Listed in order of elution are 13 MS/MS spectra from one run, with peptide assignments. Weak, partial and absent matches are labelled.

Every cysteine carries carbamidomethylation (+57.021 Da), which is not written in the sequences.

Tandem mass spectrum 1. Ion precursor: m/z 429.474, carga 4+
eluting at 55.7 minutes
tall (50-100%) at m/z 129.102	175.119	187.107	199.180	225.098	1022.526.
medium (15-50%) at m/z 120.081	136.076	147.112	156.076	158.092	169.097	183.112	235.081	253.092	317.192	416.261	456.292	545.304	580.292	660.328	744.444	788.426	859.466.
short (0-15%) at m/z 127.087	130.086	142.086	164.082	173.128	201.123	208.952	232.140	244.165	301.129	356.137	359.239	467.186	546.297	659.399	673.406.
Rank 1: LIDVN(+0.98)HYAKDEVAAR
Confidence: 0.98
Runners-up: none close
Protein: Spectrin alpha chain, non-erythrocytic 1 (SPTAN1, Q13813)
Observed mass: 1713.867 Da
Annotated peaks:
ion	m/z
immonium Y	136.076
y1-17	158.092
y1	175.119
a2	199.180
int N(+0.98)H-28	225.098
int N(+0.98)H	253.092
int HY	301.129
y3	317.192
y4	416.261
int DVN(+0.98)H	467.186
y5	545.304
y10^2	580.292
y6	660.328
y7	788.426
y8	859.466
y9	1022.526

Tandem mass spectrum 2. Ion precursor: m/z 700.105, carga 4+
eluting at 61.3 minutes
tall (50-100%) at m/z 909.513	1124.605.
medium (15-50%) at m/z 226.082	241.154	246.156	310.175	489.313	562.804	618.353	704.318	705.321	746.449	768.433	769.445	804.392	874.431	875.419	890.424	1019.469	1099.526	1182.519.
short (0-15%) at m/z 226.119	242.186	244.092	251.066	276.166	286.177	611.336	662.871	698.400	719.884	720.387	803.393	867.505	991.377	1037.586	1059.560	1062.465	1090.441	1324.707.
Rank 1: SVVSLKNEEENENSISQYKESVKR via the M+1 peak
Confidence: 0.85
Runners-up: none of these 0.15
Protein: Small ribosomal subunit protein mS35 (MRPS35, P82673)
Observed mass: 2796.391 Da (M+1 peak)
Annotated peaks:
ion	m/z
b3	286.177
y4	489.313
y9^2	562.804
y5	618.353
y11^2	662.871
y12^2	719.884
y12^2 isotope	720.387
y6	746.449
y7	909.513
y8	1037.586
y9	1124.605
y11	1324.707

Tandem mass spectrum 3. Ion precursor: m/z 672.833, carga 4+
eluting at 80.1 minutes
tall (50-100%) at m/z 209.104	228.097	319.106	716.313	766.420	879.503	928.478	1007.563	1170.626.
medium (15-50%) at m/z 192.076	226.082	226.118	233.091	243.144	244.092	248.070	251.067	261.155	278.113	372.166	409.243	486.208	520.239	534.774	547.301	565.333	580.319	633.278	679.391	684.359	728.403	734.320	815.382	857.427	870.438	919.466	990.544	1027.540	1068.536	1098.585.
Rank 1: AHYGGFTVQN(+0.98)EANKYQISVNKYR
Confidence: 0.50
Runners-up: AHYGGFTVQNEAN(+0.98)KYQISVNKYR 0.25; AHYGGFTVQ(+0.98)NEANKYQISVNKYR 0.25
Too few site-determining ions to place the modification firmly.
Protein: Fibrinogen beta chain (FGB, P02675)
Observed mass: 2687.303 Da
Annotated peaks (best match):
ion	m/z
b2	209.104
int NK	243.144
int QN(+0.98)	244.092
int YGG	278.113
b3	372.166
b5	486.208
y4	580.319
b6	633.278
y5	679.391
b7-18	716.313
b7	734.320
y6	766.420
b8-18	815.382
y7	879.503
y15-18^2	919.466
y8-17	990.544
y8	1007.563
y9	1170.626

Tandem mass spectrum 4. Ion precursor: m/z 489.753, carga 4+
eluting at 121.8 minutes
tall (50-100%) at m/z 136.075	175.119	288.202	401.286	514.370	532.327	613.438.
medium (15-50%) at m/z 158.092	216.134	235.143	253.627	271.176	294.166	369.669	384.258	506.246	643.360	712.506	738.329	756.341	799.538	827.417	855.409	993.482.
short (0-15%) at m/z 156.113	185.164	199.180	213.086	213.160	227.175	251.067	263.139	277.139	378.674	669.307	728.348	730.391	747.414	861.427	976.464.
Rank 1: VYSKEDLKDMSQMILR
Confidence: 0.90
Runners-up: none close
Protein: Protein-arginine deiminase type-2 (PADI2, Q9Y2J8)
Observed mass: 1954.983 Da
Annotated peaks:
ion	m/z
immonium Y	136.075
y1-17	158.092
y1	175.119
int IL-28	199.180
int SK	216.134
int IL	227.175
a2	235.143
b2	263.139
y2-17	271.176
y2	288.202
y3-17	384.258
y3	401.286
y4	532.327
y5-17	643.360
y6-17	730.391
y6	747.414
y7-17	861.427
y8-17	976.464
y8	993.482

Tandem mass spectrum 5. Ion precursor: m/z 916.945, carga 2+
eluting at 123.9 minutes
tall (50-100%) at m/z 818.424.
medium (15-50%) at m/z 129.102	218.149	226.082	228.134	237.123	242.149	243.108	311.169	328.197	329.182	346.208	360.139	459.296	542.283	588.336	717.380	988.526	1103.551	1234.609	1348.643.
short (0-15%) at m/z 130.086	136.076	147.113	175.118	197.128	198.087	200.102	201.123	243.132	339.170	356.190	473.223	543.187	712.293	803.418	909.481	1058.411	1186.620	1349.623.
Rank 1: AGINQNMDAVTEELQAK via the M+1 peak
Confidence: 0.85
Runners-up: none of these 0.15
Protein: Microtubule-actin cross-linking factor 1, isoforms 1/2/3/4/5 (MACF1, Q9UPN3)
Observed mass: 1831.875 Da (M+1 peak)
Annotated peaks:
ion	m/z
y1-18	129.102
y1-17	130.086
y1	147.113
int QA	200.102
y2-17	201.123
y2	218.149
int IN	228.134
b3	242.149
int NQ	243.108
int EL	243.132
y3-18	328.197
y3-17	329.182
b4-17	339.170
y3	346.208
b4	356.190
int TEE	360.139
y4	459.296
int TEEL	473.223
y5	588.336
y6	717.380
y7	818.424
y9	988.526
y10	1103.551
y11	1234.609
y12	1348.643

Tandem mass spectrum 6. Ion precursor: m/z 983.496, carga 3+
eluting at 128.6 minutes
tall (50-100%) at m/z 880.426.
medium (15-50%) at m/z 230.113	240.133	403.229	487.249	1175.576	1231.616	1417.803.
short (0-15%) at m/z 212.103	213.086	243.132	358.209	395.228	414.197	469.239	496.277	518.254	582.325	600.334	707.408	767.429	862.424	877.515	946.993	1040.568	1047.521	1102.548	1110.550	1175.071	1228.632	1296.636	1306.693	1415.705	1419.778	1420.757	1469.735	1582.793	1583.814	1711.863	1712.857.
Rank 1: TQKEIEQEAAVELSQLRDPQHDLDR
Confidence: 0.90
Runners-up: none close
Protein: Cytochrome b-c1 complex subunit Rieske, mitochondrial (UQCRFS1, P47985)
Observed mass: 2947.466 Da
Annotated peaks:
ion	m/z
b2-18	212.103
b2-17	213.086
b2	230.113
int EI	243.132
b3	358.209
y3	403.229
b4-18	469.239
b4	487.249
y4	518.254
b5-18	582.325
b5	600.334
y7	880.426
y19^2	1110.550
y20^2	1175.071
y21^2	1231.616
y24-17^2	1415.705
b13	1469.735

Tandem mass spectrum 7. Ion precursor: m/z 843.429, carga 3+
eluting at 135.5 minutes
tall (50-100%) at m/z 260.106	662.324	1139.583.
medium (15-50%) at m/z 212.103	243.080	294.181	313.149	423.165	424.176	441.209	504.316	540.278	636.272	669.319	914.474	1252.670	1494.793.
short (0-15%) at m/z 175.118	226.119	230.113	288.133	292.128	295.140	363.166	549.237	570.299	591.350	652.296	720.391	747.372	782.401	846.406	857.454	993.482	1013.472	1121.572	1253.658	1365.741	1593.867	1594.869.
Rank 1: MQYAPNTQVEILPQGHESPIFK via the M+1 peak
Confidence: 0.90
Runners-up: none close
Protein: Macrophage-capping protein (CAPG, P40121)
Observed mass: 2527.265 Da (M+1 peak)
Annotated peaks:
ion	m/z
int PN	212.103
int PQ	226.119
int TQ	230.113
b2-17	243.080
b2	260.106
int QY	292.128
y2	294.181
int PNT-18	295.140
int PNT	313.149
int QYA	363.166
b3	423.165
int PNTQ	441.209
y4	504.316
int PNTQV	540.278
int PQGHE	549.237
y10^2	570.299
y5	591.350
int PQGHES	636.272
int PNTQVE	669.319
y6	720.391
y7	857.454
y8	914.474
y10-18	1121.572
y10	1139.583
y11	1252.670
y12	1365.741
y13	1494.793
y14	1593.867
y14 isotope	1594.869

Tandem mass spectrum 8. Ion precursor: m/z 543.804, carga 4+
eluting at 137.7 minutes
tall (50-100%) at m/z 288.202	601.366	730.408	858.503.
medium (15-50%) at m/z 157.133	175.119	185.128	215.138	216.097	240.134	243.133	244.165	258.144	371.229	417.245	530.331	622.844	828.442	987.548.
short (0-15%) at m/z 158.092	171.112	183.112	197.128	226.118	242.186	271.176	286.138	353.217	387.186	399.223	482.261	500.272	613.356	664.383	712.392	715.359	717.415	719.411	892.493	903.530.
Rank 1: LKELESQVSGLEKEAIELR via the M+1 peak
Confidence: 0.90
Runners-up: none close
Protein: Ribosome-binding protein 1 (RRBP1, Q9P2E9)
Observed mass: 2171.187 Da (M+1 peak)
Annotated peaks:
ion	m/z
int AI-28	157.133
y1-17	158.092
int GL	171.112
y1	175.119
int AI	185.128
int EL-28	215.138
int SQ	216.097
int KE-18	240.134
b2	242.186
int EL	243.133
int KE	258.144
y2-17	271.176
y2	288.202
b3-18	353.217
b3	371.229
int EKE	387.186
y3	417.245
int KELE	500.272
y4	530.331
y5	601.366
b5	613.356
y11^2	622.844
y6-18	712.392
y6	730.408
b7	828.442
y7	858.503
y8	987.548

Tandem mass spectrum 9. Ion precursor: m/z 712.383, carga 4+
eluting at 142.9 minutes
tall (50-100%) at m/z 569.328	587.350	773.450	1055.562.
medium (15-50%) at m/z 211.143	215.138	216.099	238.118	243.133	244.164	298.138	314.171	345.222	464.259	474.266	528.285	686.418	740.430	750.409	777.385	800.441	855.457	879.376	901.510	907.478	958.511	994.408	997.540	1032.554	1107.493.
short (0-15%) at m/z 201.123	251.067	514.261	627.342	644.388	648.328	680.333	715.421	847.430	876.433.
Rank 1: VREELIDKKTESAVSQMQSVIELGR via the M+1 peak
Confidence: 0.90
Runners-up: none close
Protein: Isoleucine--tRNA ligase, cytoplasmic (IARS1, P41252)
Observed mass: 2845.503 Da (M+1 peak)
Annotated peaks:
ion	m/z
b5^2	314.171
y3	345.222
y4	474.266
b4	514.261
y5	587.350
b5	627.342
y6	686.418
b6	740.430
b13^2	750.409
y7	773.450
b7	855.457
y8	901.510
b16^2	907.478
y9	1032.554

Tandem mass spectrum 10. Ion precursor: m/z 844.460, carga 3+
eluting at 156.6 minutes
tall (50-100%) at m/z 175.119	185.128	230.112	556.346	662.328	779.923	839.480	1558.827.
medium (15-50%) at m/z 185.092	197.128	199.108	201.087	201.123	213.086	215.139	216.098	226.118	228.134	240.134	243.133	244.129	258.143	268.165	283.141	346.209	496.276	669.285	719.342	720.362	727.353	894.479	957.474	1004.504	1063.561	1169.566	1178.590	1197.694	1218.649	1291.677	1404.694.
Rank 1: AITQSGVITTPGIIDSHPWPLAQK via the M+1 peak
Confidence: 0.90
Runners-up: none close
Protein: Carboxylesterase 3 (CES3, Q6UWW8)
Observed mass: 2530.358 Da (M+1 peak)
Annotated peaks:
ion	m/z
b2	185.128
int IT-18	197.128
int TP	199.108
int IT	215.139
int QS	216.098
int SGV-18	226.118
int TQ	230.112
int SGV	244.129
y2-17	258.143
b3-18	268.165
y3	346.209
int PGIID	496.276
y5	556.346
y14^2	779.923
y7	839.480
y9	1063.561
y10	1178.590
y11	1291.677
y14	1558.827

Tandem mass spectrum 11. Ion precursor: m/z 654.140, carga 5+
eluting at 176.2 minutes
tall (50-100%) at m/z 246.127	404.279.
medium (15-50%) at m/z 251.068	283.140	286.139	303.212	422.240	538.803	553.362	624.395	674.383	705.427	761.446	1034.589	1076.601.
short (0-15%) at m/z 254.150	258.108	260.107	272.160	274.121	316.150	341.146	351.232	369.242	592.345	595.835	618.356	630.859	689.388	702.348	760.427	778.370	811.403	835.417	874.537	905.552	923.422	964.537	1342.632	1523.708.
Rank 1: VADALTNAVAHVDDMPNALSALSDLHAHKLR via the M+1 peak
Confidence: 0.85
Runners-up: none of these 0.15
Protein: Hemoglobin subunit alpha (HBA1, P69905)
Observed mass: 3265.664 Da (M+1 peak)
Annotated peaks:
ion	m/z
int ALS-18	254.150
int ADA	258.108
int ALS	272.160
int PNA	283.140
b3	286.139
int LSD	316.150
y9^2	538.803
y4	553.362
y5	624.395
y11^2	630.859
y12^2	674.383
y6	761.446
y7	874.537
y9	1076.601
b15	1523.708

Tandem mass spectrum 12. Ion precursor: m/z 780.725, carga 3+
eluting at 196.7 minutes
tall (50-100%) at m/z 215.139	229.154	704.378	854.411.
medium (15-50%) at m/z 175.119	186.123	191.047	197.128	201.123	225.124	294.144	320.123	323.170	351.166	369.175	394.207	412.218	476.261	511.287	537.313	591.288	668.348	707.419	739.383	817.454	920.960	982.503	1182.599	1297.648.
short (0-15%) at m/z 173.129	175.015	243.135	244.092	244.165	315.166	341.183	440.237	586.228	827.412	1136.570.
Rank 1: EISGLWNELDSLKDAVEHQR via the M+1 peak
Confidence: 0.90
Runners-up: none close
Protein: Kinectin (KTN1, Q86UP2)
Observed mass: 2339.153 Da (M+1 peak)
Annotated peaks:
ion	m/z
y1	175.119
a2	215.139
b2-18	225.124
b2	243.135
int KDA	315.166
b4-18	369.175
y3	440.237
y5	668.348
y6	739.383
y14^2	827.412
y7	854.411
y8	982.503
y11	1297.648

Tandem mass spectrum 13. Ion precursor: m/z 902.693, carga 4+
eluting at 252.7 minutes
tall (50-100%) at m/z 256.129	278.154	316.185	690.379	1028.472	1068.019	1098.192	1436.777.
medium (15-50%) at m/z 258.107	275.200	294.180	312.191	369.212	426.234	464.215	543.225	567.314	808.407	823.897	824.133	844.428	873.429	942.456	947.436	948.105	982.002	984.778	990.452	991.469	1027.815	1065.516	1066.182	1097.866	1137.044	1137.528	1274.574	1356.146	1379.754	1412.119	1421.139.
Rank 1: TLTPIIQEYFEHGDTNEVAEMLRDLNLGEMK via the M+1 peak
Confidence: 0.90
Runners-up: none close
Protein: Programmed cell death protein 4 (PDCD4, Q53EL6)
Observed mass: 3606.743 Da (M+1 peak)
Annotated peaks:
ion	m/z
y2	278.154
int LTP-18	294.180
int LTP	312.191
b3	316.185
y4	464.215
b15^2	873.429
y24^3	947.436
y17^2	982.002
y26^3	1027.815
y27^3	1065.516
y19^2	1068.019
y28^3	1097.866
y28^3 isotope	1098.192
y22^2	1274.574
y23^2	1356.146
y24-17^2	1412.119

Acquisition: Sampled organism(s): Homo sapiens. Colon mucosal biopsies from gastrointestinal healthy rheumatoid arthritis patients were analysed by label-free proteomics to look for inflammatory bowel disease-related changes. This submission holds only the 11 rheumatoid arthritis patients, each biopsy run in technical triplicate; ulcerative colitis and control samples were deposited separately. Biopsies homogenized in sodium deoxycholate buffer, filter-aided trypsin digestion, ethyl acetate phase inversion cleanup; nanoLC on 50 cm C18 column, 225 min gradient, Q Exactive Plus positive mode DDA top12; technical triplicates. Conditions of this sample: material: colon mucosa biopsy; clinical group: rheumatoid arthritis, gastrointestinal healthy; method: label-free LC-MS/MS, Q Exactive Plus, positive DDA. Digestion enzyme: trypsin. Fragmentation technique: HCD.